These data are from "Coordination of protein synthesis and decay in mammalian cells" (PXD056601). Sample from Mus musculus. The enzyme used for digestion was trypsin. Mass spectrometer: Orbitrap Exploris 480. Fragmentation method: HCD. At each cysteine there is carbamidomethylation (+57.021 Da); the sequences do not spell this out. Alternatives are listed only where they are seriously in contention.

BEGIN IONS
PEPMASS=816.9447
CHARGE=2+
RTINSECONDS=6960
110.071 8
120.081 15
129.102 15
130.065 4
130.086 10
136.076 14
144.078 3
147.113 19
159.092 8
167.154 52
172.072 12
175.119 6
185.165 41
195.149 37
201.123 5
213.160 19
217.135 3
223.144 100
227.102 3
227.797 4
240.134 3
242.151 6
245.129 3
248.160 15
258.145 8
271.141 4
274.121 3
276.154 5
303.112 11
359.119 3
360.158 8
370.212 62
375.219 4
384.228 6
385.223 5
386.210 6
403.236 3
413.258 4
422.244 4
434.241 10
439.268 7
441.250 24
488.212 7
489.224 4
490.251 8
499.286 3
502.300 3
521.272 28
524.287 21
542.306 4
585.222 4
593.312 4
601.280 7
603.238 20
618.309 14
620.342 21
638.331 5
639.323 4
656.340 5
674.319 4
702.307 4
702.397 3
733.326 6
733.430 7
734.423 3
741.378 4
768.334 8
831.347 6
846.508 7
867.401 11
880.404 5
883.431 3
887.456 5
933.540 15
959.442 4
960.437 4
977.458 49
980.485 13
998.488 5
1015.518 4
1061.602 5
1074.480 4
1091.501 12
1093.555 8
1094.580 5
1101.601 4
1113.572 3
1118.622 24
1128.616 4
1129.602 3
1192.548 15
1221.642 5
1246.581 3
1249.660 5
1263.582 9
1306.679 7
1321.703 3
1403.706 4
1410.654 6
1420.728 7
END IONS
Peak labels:
147.113,y1
248.160,y2
434.241,y3
521.272,y4
620.342,y5
733.430,y6
846.508,y7
933.540,y8
1061.602,y9
1118.622,y10
1249.660,y11
1306.679,y12
1420.728,y13
213.160,b2
384.228,b4
129.102,y1-H2O
130.086,y1-NH3
1101.601,y10-NH3
1403.706,y13-NH3
195.149,b2-H2O
883.431,b9-NH3
185.165,a2
271.141,internal VNG
303.112,internal NGM
159.092,Imm-W
Peptide call: LVNGMGQSLIVSWTK [secure, 99%]
Precursor error: +2.7 ppm; Share of listed intensity explained: 32%; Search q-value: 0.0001; Protein match: Exportin-T (Xpot, Q9CRT8); Protein positions: 295-309; Species: Mus musculus; Residues the ladder does not order: L1-V2